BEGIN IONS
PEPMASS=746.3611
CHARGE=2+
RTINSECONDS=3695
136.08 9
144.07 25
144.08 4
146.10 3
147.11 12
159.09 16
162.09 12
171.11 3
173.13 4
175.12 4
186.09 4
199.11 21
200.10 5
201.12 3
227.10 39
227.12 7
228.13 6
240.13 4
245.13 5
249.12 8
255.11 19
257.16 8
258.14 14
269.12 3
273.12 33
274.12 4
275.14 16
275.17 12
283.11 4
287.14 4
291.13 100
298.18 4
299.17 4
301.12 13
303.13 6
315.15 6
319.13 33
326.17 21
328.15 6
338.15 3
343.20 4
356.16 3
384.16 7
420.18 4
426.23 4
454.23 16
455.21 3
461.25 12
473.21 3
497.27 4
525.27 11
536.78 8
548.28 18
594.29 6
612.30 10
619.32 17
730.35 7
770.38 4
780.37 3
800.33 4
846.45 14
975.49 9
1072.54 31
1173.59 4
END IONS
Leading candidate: [+42.0106]-EFTPEVQASWQK
Assignment confidence: 99%
Molecular formula: C68H98N16O22; Theoretical neutral mass: 1490.7042 Da; Mass error: +2.3 ppm; Share of listed intensity explained: 74%; Order taken from the database: E1-F2, V6-Q7
Peak assignments: 147.11 = y1, 275.17 = y2, 461.25 = y3, 548.28 = y4, 619.32 = y5, 846.45 = y7, 975.49 = y8, 1072.54 = y9, 536.78 = y9^2, 1173.59 = y10, 319.13 = b2, 420.18 = b3, 257.16 = y2-H2O, 258.14 = y2-NH3, 730.35 = y6-NH3, 301.12 = b2-H2O, 144.07 = a1, 291.13 = a2, 171.11 = int. TP-CO, 199.11 = int. TP, 200.10 = int. QA, 227.10 = int. PE, 228.13 = int. VQ, 249.12 = int. FT, 269.12 = int. QAS-H2O, 274.12 = int. SW, 287.14 = int. QAS, 299.17 = int. VQA, 315.15 = int. WQ, 326.17 = int. PEV, 328.15 = int. TPE, 454.23 = int. PEVQ, 473.21 = int. QASW, 525.27 = int. PEVQA, 612.30 = int. PEVQAS, 159.09 = imm. W

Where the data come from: Sample: Homo sapiens. Sample details: clinical group: histologically normal; time: fetal; material: gut; extract: SDS-PAGE gel protein fractionation; method: gel fractionation, LTQ Orbitrap Velos; fraction: 24. Digestion protease: trypsin. Fragmentation by HCD.